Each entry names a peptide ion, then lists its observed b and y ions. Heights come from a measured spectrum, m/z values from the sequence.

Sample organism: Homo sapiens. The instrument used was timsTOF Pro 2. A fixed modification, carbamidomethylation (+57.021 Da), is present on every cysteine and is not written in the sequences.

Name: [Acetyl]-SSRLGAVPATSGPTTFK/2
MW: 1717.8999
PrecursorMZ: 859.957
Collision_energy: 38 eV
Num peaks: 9
395.229 33 y3
593.329 88 y5
650.351 100 y6
713.394 28 b7
838.430 79 y8
881.484 73 b9
1006.520 49 y10
1069.564 69 b11
1126.585 52 b12

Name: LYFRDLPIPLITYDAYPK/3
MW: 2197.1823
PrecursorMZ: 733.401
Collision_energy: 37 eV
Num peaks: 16
244.166 73 y2
348.179 100 b5^2
407.229 64 y3
453.248 78 b7^2
580.324 87 b4
590.816 99 y10^2
695.351 81 b5
756.356 71 y6
808.435 45 b6
857.404 92 y7
905.488 46 b7
970.488 45 y8
1018.572 46 b8
1083.572 53 y9
1180.625 47 y10
1228.709 67 b10

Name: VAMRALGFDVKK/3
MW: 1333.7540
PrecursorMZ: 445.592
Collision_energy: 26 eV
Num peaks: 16
275.208 53 y2
318.689 100 y5^2
374.276 34 y3
458.254 43 b4
489.303 41 y4
517.311 40 y9^2
529.292 24 b5
582.832 44 y10^2
618.350 86 y11^2
636.372 27 y5
642.376 24 b6
693.393 24 y6
699.397 23 b7
877.514 11 y8
961.492 42 b9
1060.561 23 b10